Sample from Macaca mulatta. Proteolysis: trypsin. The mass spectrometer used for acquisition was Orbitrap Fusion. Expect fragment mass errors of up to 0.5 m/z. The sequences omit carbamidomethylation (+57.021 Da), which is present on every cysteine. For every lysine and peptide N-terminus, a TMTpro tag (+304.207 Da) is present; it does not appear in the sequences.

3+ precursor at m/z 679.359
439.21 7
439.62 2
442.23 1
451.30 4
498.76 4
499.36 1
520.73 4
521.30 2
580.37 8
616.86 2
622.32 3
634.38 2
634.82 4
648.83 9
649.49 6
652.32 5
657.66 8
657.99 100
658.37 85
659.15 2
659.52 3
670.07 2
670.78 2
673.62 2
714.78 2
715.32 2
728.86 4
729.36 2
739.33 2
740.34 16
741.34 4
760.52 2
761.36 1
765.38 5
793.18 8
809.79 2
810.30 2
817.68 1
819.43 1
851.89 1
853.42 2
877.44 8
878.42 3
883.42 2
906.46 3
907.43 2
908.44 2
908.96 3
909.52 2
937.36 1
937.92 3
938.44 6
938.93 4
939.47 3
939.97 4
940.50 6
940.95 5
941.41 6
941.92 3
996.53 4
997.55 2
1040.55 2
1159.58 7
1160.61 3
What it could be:
  LGM[+15.9949]FNIYHCEK, 0.99
Mods: oxidation on M3
Elemental formula: C79[13C]14H144N18[15N]4O24S2
Monoisotopic mass: 2035.0516 Da
Bond coverage: 8 of 10
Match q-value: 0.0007
Ions assigned: 740.34 y3 | 648.83 b8^2 | 580.37 y2 | 877.44 y4 | 439.21 y4^2 | 1159.58 b7 | 741.34 y3 isotope | 996.53 b6 | 451.30 y1 | 520.73 y5^2 | 728.86 b9^2 | 498.76 b6^2 | 878.42 y4 isotope | 622.32 b3 | 1160.61 b7 isotope | 883.42 b5 | 997.55 b6 isotope | 634.38 y7^2